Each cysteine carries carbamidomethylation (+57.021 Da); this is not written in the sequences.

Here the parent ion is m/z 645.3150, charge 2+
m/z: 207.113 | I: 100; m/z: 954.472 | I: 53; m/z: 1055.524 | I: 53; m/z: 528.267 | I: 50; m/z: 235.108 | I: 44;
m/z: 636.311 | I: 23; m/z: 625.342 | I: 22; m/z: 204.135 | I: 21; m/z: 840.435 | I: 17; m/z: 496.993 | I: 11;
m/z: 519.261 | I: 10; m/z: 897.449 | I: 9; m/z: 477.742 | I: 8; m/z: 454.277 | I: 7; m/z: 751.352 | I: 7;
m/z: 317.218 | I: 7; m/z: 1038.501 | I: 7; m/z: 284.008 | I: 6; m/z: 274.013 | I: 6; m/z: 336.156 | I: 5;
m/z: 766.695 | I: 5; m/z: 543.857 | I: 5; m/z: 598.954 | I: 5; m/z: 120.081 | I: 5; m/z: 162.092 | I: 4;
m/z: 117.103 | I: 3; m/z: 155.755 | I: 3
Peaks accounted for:
204.135 → y2
317.218 → y3
454.277 → y4
625.342 → y6
840.435 → y8
897.449 → y9
954.472 → y10
477.742 → y10²⁺
1055.524 → y11
528.267 → y11²⁺
235.108 → b2
336.156 → b3
1038.501 → y11-NH3
519.261 → y11-H2O²⁺
207.113 → a2
636.311 → precursor-H2O²⁺
120.081 → F immonium
Leading candidate: SFTGGSQGNHLGK (0.99)
Modifications: none
Theoretical neutral mass: 1288.6160 Da
Error: -0.4 ppm
Cleavages seen: 8 of 12
Species: Homo sapiens

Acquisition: Sample organism: Homo sapiens. Fragmentation used: HCD.